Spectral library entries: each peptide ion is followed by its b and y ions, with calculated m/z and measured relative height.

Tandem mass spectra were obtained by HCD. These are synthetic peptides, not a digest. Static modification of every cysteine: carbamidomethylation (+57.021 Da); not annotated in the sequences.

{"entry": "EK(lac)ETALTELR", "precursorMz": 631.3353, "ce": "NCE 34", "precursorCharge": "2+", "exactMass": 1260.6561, "m_z": [175.119,288.203,316.150,330.166,417.246,518.293,631.293,702.414,803.462,932.505], "rel_int": [61.6,52.4,4.7,17.8,16.5,38.9,7.0,40.6,79.9,100.0], "ion": ["y1","y2","b5^2","b2","y3","y4","b5","y6","y7","y8"]}

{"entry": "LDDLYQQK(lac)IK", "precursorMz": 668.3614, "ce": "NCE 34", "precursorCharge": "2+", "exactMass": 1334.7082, "m_z": [147.113,229.118,260.197,344.145,440.250,457.229,460.313,588.372,620.293,716.430,879.493,992.578,1107.604,1222.631], "rel_int": [32.1,40.8,12.8,100.0,4.4,9.5,28.5,19.1,12.6,29.4,64.0,11.8,26.7,21.9], "ion": ["y1","b2","y2","b3","y6^2","b4","y3","y4","b5","y5","y6","y7","y8","y9"]}

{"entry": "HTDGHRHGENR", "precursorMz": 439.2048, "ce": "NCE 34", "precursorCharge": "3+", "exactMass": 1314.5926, "m_z": [175.119,238.117,239.114,289.162,411.162,418.204,421.194,612.285], "rel_int": [100.0,4.8,4.4,78.0,51.9,84.4,3.3,4.5], "ion": ["y1","y4^2","b2","y2","b4","y3","b7^2","y5"]}

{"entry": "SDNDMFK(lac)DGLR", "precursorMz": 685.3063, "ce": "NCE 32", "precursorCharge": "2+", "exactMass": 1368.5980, "m_z": [175.119,203.066,288.203,317.109,345.224,404.222,432.136,460.251,527.255,563.177,660.367,710.245,807.436,938.476,1053.503,1167.546], "rel_int": [81.4,27.1,25.5,3.3,64.6,11.2,35.2,57.3,6.6,3.7,82.2,1.0,100.0,55.7,25.6,20.1], "ion": ["y1","b2","y2","b3","y3","y6^2","b4","y4","y8^2","b5","y5","b6","y6","y7","y8","y9"]}

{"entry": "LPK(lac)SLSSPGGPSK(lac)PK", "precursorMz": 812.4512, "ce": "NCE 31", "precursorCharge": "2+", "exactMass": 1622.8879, "m_z": [147.113,211.144,244.166,411.260,444.282,498.292,507.267,611.376,628.366,685.388,698.408,707.383,742.409,755.909,785.440,839.462,926.494,996.536,1013.526,1093.589,1126.610,1213.642,1413.758,1510.811], "rel_int": [45.0,19.2,83.2,76.9,12.2,29.2,14.2,17.4,18.8,31.0,8.7,6.3,11.3,84.0,0.8,100.0,46.5,2.5,54.1,9.6,11.5,91.4,23.0,1.3], "ion": ["y1","b2","y2","b3","y3","b4","y10^2","b5","y5","y6","b6","y13^2","y7","y14^2","b7","y8","y9","b10","y10","b11","y11","y12","y13","y14"]}

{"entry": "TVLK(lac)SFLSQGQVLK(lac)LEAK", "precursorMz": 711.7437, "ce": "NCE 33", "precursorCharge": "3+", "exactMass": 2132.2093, "m_z": [147.113,201.123,218.150,314.207,347.193,374.716,387.242,460.277,514.324,601.356,660.393,748.424,773.477,861.508,872.545,1000.604,1057.625,1272.716], "rel_int": [31.8,51.5,24.3,55.4,19.4,4.6,6.5,38.4,17.9,10.1,59.7,16.7,100.0,9.7,58.3,21.9,48.6,12.8], "ion": ["y1","b2","y2","b3","y3","b6^2","y6^2","y4","b4","b5","y5","b6","y6","b7","y7","y8","y9","y11"]}

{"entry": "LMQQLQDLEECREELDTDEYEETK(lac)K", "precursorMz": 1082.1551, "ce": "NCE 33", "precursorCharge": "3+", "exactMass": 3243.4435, "m_z": [147.113,245.132,347.229,373.190,448.277,501.249,577.319,706.362,998.468], "rel_int": [59.4,50.3,89.6,78.1,100.0,58.9,91.5,47.8,57.4], "ion": ["y1","b2","y2","b3","y3","b4","y4","y5","y7"]}

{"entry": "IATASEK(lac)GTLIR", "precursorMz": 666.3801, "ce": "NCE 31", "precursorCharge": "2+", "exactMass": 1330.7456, "m_z": [175.119,185.128,286.176,288.203,357.213,380.240,401.287,444.761,488.277,502.335,559.356,609.838,759.472,773.404,888.515,975.547,1046.584,1147.632,1218.669], "rel_int": [100.0,76.7,26.8,24.7,9.2,7.3,2.2,3.5,12.2,2.7,76.2,2.4,30.0,3.0,19.6,91.3,32.6,46.7,22.9], "ion": ["y1","b2","b3","y2","b4","y6^2","y3","y7^2","y8^2","y4","y5","y11^2","y6","b7","y7","y8","y9","y10","y11"]}